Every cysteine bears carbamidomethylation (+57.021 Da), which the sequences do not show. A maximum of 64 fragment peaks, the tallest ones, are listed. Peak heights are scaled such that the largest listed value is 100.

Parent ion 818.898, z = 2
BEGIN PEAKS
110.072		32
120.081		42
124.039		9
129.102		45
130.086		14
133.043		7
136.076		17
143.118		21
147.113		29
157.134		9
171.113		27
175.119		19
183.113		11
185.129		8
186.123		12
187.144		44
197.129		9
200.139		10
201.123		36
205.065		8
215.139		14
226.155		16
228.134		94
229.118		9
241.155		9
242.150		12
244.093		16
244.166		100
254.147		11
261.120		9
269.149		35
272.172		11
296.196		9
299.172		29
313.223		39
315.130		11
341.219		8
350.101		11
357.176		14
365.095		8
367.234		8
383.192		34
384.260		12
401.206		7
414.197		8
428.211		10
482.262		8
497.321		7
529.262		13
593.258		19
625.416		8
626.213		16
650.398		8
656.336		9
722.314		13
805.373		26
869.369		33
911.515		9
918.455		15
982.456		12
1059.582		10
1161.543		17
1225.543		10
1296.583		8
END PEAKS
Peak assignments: 147.113: y1 +K | 244.166: y2 +P | 593.258: y5 +SM(+15.99)D | 869.369: y7 +FE | 982.456: y8 +I | 1225.543: y10 +DQ | 1296.583: y11 +A | 171.113: b2 +LG | 228.134: b3 +G | 341.219: b4 +L | 129.102: y1-H2O | 130.086: y1-NH3 | 226.155: y2-H2O | 529.262: y5-CH4SO | 805.373: y7-CH4SO | 918.455: y8-CH4SO | 1161.543: y10-CH4SO | 143.118: a2 | 200.139: a3 | 313.223: a4 | 242.150: int. GLA | 299.172: int. GGLA | 315.130: int. ADQ | 350.101: int. SM(+15.99)D | 357.176: int. DQI | 428.211: int. LADQ | 120.081: immonium F
Candidate sequences: {"LGGLADQIFESM(+15.99)DPK": 0.99}
Modified residues: oxidation on M12
Monoisotopic mass: 1635.7814 Da
Share of listed intensity explained: 58%
Backbone bonds with an ion: 9 of 14
Stretches of unproven order: L1-G2, D6-Q7, F9-E10, S11-D13

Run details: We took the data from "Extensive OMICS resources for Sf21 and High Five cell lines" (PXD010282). The study's record names Spodoptera frugiperda and Trichoplusia ni. Sample details: strain: Sf21; material: cells; extract: tryptic peptides, high pH reversed-phase prefractionated; method: MaxQuant Andromeda peak list, HCD FTMS. Protease: trypsin. Peaks come from MaxQuant's processed lists, in which most multiply charged fragments are given as 1+.